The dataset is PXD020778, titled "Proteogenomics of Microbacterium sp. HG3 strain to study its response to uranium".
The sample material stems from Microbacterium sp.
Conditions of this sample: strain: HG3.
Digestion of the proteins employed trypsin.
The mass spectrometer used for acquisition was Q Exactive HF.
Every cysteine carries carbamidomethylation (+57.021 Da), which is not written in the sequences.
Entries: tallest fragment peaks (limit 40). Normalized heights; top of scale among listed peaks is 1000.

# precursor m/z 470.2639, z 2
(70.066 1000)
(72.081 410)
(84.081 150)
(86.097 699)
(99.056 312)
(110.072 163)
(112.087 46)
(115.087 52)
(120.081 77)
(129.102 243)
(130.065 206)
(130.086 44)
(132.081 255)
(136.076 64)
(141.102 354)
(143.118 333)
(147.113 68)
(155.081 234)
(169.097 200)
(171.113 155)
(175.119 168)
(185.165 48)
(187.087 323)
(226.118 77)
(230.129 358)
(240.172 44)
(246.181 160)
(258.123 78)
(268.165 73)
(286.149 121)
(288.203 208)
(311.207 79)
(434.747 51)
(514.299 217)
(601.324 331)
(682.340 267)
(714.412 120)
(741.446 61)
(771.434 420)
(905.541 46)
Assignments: 70.066 imm P, 86.097 imm L/I, 771.434 y7, 141.102 a2, 143.118 int(GL-CO), 601.324 y5, 155.081 int(PG), 514.299 y4, 288.203 y2, 169.097 b2, 175.119 y1, 171.113 int(GL), 714.412 y6, 226.118 b3, 268.165 int(PGL), 434.747 y8²⁺, 112.087 imm R-NH3
Proposed peptide: APGLSPELR - probable, 90%
Chemical formula: C41H70N12O13 | Monoisotopic mass: 938.5185 Da | Precursor error: -5.6 ppm | Matched intensity: 56% | Backbone bonds with an ion: 7 of 8 | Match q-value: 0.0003 | Precursor neutral mass: 938.513 Da